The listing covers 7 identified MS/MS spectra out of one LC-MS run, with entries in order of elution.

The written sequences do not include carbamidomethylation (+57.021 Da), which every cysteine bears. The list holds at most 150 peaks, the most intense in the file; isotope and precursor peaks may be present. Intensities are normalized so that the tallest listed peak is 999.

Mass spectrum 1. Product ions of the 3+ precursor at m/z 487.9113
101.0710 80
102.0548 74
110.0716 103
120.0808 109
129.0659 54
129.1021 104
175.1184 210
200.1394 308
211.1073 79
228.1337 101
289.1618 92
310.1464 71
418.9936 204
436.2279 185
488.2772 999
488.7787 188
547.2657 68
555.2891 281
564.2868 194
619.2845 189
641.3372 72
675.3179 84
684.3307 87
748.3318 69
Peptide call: LREAGNEQQFNR
Conf.: probable
Not ruled out: -
Calculated monoisotopic mass: 1460.7120 Da
Mass error: +0.0 ppm
Taxon: Caenorhabditis elegans
Residues whose order the peaks leave open: L1-N6, E7-Q8
Assigned peaks: 175.1184: y1, 289.1618: y2, 436.2279: y3, 564.2868: y4, 641.3372: b6, 547.2657: y4-NH3, 675.3179: y5-NH3, 101.0710: immonium Q, 102.0548: immonium E, 120.0808: immonium F

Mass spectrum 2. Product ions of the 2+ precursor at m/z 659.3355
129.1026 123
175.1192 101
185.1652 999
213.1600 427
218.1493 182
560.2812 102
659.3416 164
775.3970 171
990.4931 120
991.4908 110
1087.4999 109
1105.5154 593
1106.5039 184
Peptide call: VLDSQNNSIEAK
Conf.: probable
Not ruled out: -
Calculated monoisotopic mass: 1316.6572 Da
Mass error: -0.6 ppm
Taxon: Caenorhabditis elegans
Residues whose order the peaks leave open: V1-L2, S4-Q5, N6-E10, A11-K12
Assigned peaks: 218.1493: y2, 775.3970: y7, 990.4931: y9, 1105.5154: y10, 213.1600: b2, 129.1026: y1-H2O, 1087.4999: y10-H2O, 185.1652: a2, 659.3416: precursor^2+, 991.4908: y9 13C

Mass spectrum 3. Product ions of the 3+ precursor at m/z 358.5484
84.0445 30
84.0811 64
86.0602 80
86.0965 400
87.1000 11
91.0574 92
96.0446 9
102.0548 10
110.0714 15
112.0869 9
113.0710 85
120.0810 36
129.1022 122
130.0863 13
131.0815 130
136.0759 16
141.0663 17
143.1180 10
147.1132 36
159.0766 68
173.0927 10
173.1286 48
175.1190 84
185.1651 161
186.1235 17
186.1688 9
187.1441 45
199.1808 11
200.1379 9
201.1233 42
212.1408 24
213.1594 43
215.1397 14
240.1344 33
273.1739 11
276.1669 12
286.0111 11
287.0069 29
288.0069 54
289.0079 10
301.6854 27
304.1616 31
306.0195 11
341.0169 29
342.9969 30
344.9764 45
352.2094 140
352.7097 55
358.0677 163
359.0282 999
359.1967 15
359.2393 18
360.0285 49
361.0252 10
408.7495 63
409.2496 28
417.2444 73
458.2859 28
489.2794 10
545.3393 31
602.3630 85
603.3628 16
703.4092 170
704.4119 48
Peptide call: GTVITGKLER
Conf.: confident
Not ruled out: -
Calculated monoisotopic mass: 1072.6241 Da
Mass error: -0.6 ppm
Residues whose order the peaks leave open: G1-T2
Assigned peaks: 175.1190: y1, 304.1616: y2, 417.2444: y3, 545.3393: y4, 273.1739: y4^2+, 602.3630: y5, 301.6854: y5^2+, 703.4092: y6, 352.2094: y6^2+, 408.7495: y7^2+, 458.2859: y8^2+, 159.0766: b2, 141.0663: b2-H2O, 240.1344: b3-H2O, 131.0815: a2, 173.1286: internal TV-CO, 185.1651: internal VI-CO, 186.1235: internal GK, 187.1441: internal IT-CO, 201.1233: internal TV, 213.1594: internal VI, 215.1397: internal IT, 84.0445: immonium E-H2O, 84.0811: immonium K-NH3, 86.0965: immonium L/I, 102.0548: immonium E, 112.0869: immonium R-NH3, 87.1000: immonium L/I 13C, 186.1688: internal VI-CO 13C, 352.7097: y6^2+ 13C, 409.2496: y7^2+ 13C, 603.3628: y5 13C, 704.4119: y6 13C

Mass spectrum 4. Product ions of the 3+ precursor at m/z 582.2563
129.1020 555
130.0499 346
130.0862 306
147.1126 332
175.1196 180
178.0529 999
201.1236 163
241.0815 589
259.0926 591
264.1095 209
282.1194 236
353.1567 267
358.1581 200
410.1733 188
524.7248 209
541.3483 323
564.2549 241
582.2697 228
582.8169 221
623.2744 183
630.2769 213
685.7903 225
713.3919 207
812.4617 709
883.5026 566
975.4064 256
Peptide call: [Acetyl]-SEVQHFGSCHCGAVK
Conf.: confident
Not ruled out: -
Calculated monoisotopic mass: 1743.7457 Da
Mass error: +0.8 ppm
Taxon: Caenorhabditis elegans
Residues whose order the peaks leave open: G7-V14
Assigned peaks: 147.1126: y1, 975.4064: y9, 630.2769: y11^2+, 130.0499: b1, 259.0926: b2, 358.1581: b3, 623.2744: b5, 129.1020: y1-H2O, 130.0862: y1-NH3, 685.7903: y12-NH3^2+, 241.0815: b2-H2O
Probable co-eluting peptide: SGHAVGDIPGVR/2 at m/z 582.81, with 175.1196: y1, 282.1194: b3, 353.1567: b4, 541.3483: y5, 713.3919: y7, 812.4617: y8, 883.5026: y9

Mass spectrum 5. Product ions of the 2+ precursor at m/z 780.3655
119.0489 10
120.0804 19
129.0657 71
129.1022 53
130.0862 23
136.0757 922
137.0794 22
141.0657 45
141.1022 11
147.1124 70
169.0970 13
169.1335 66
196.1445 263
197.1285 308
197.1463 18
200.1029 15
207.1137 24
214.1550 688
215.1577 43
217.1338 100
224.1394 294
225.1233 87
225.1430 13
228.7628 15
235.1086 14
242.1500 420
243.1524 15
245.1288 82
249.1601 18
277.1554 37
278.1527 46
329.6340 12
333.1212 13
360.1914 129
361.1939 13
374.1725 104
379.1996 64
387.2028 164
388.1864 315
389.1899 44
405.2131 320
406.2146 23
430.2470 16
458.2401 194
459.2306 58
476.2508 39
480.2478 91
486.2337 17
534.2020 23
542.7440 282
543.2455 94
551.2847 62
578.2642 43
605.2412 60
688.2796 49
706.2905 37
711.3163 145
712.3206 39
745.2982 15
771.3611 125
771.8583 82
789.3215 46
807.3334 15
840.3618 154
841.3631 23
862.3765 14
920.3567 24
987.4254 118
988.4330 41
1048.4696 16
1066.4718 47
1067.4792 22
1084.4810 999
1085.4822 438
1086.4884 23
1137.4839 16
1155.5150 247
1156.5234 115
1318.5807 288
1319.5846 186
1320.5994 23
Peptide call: QLYAPFECATTMK
Conf.: confident
Not ruled out: -
Calculated monoisotopic mass: 1558.7160 Da
Mass error: +0.3 ppm
Taxon: Caenorhabditis elegans
Residues whose order the peaks leave open: Q1-L2
Assigned peaks: 147.1124: y1, 278.1527: y2, 379.1996: y3, 480.2478: y4, 551.2847: y5, 711.3163: y6, 840.3618: y7, 987.4254: y8, 1084.4810: y9, 542.7440: y9^2+, 1155.5150: y10, 578.2642: y10^2+, 1318.5807: y11, 242.1500: b2, 405.2131: b3, 476.2508: b4, 129.1022: y1-H2O, 130.0862: y1-NH3, 1066.4718: y9-H2O, 224.1394: b2-H2O, 225.1233: b2-NH3, 387.2028: b3-H2O, 388.1864: b3-NH3, 458.2401: b4-H2O, 214.1550: a2, 771.3611: precursor-H2O^2+, 141.1022: internal AP-CO, 169.0970: internal AP, 207.1137: internal YA-CO, 217.1338: internal PF-CO, 235.1086: internal YA, 245.1288: internal PF, 249.1601: internal LY-CO, 277.1554: internal LY, 333.1212: internal CAT, 374.1725: internal PFE, 534.2020: internal PFEC, 605.2412: internal PFECA, 706.2905: internal PFECAT, 120.0804: immonium F, 136.0757: immonium Y, 137.0794: immonium Y 13C, 215.1577: a2 13C, 225.1430: b2-H2O 13C, 243.1524: b2 13C, 389.1899: b3-NH3 13C, 406.2146: b3 13C, 543.2455: y9^2+ 13C, 712.3206: y6 13C, 771.8583: precursor-H2O^2+ 13C, 841.3631: y7 13C, 988.4330: y8 13C, 1067.4792: y9-H2O 13C, 1085.4822: y9 13C, 1086.4884: y9 13C2, 1156.5234: y10 13C, 1319.5846: y11 13C, 1320.5994: y11 13C2

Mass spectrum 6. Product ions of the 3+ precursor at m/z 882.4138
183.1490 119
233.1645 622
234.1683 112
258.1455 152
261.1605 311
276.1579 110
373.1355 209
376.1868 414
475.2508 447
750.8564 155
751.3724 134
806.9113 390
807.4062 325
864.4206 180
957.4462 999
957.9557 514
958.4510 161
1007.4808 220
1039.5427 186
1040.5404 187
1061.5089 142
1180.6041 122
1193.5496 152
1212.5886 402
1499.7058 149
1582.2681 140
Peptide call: FLDEQVGEDLPEPVRAEMDAQEK
Conf.: probable
Not ruled out: -
Calculated monoisotopic mass: 2644.2327 Da
Mass error: -4.9 ppm
Taxon: Caenorhabditis elegans
Residues whose order the peaks leave open: F1-L2, E4-V6, G7-E8, P11-D19, A20-Q21, E22-K23
Assigned peaks: 276.1579: y2, 475.2508: y4, 1499.7058: y13, 806.9113: y14^2+, 864.4206: y15^2+, 957.4462: y17^2+, 261.1605: b2, 376.1868: b3, 258.1455: y2-H2O, 233.1645: a2, 373.1355: internal DEQ, 234.1683: a2 13C, 807.4062: y14^2+ 13C, 957.9557: y17^2+ 13C, 958.4510: y17^2+ 13C2

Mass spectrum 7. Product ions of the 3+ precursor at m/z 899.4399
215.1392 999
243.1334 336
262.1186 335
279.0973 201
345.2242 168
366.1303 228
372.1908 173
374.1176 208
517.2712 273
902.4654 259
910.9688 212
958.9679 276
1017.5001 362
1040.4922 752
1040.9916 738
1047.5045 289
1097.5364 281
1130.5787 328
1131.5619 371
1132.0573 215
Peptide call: EIFNLYDEELDGKIDGTQVGDVAR
Conf.: probable
Not ruled out: -
Calculated monoisotopic mass: 2695.2977 Da
Mass error: +0.1 ppm
Taxon: Caenorhabditis elegans
Residues whose order the peaks leave open: E1-I2, F3-L5, D7-K13, G16-V19, G20-D21, V22-R24
Assigned peaks: 345.2242: y3, 517.2712: y5, 902.4654: y9, 1017.5001: y10, 1130.5787: y11, 958.9679: y18^2+, 1040.4922: y19^2+, 243.1334: b2, 372.1908: b3-H2O, 215.1392: a2, 262.1186: internal FN, 279.0973: internal YD, 374.1176: internal DEE, 1040.9916: y19^2+ 13C

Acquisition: Derived from Caenorhabditis elegans. The protein sample was treated with trypsin for digestion. Fragmentation: HCD; instrument: Q Exactive HF.